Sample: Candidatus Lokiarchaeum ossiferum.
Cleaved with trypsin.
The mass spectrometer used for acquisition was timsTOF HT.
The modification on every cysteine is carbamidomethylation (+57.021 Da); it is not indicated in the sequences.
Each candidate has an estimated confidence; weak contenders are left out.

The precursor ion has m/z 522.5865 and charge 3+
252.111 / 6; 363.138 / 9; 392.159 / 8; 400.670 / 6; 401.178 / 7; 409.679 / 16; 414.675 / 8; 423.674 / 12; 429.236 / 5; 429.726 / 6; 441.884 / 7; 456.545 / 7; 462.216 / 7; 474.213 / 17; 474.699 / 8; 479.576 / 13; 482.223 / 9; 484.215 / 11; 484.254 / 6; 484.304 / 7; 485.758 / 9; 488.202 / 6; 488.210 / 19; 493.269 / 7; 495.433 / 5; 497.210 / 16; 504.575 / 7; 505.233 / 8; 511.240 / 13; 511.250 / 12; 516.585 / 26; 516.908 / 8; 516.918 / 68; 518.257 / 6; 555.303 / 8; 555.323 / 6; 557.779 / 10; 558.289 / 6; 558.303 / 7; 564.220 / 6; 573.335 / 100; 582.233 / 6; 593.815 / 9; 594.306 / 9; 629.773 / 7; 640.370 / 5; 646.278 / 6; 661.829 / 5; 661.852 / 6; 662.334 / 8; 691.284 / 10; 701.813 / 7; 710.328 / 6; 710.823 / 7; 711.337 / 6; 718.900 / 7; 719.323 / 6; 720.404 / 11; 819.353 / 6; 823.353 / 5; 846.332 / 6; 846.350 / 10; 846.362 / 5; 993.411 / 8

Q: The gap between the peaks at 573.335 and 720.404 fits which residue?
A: The gap equals 147.069 and corresponds to phenylalanine (F), which has a residue mass of 147.068.

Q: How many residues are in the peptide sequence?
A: It has 13 residues.

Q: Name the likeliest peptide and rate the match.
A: ENHAEQHFPSNKK
Probability correct: 99%

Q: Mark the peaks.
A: {"573.335": "y5", "720.404": "y6 +F", "429.236": "y7++ +H", "493.269": "y8++ +Q", "557.779": "y9++ +E", "661.829": "y11++ +HA", "479.576": "y12+++ +N", "846.350": "b7", "423.674": "b7++", "993.411": "b8 +F", "497.210": "b8++", "646.278": "b11++ +PSN", "710.328": "b12++ +K", "555.323": "y5-H2O", "484.254": "y8-H2O++", "363.138": "b3-H2O", "691.284": "b6-H2O", "414.675": "b7-H2O++", "488.210": "b8-H2O++", "701.813": "b12-NH3++", "516.585": "precursor-H2O+++", "516.908": "precursor-NH3+++", "252.111": "NH internal", "662.334": "y11++ 13C", "710.823": "b12++ 13C"}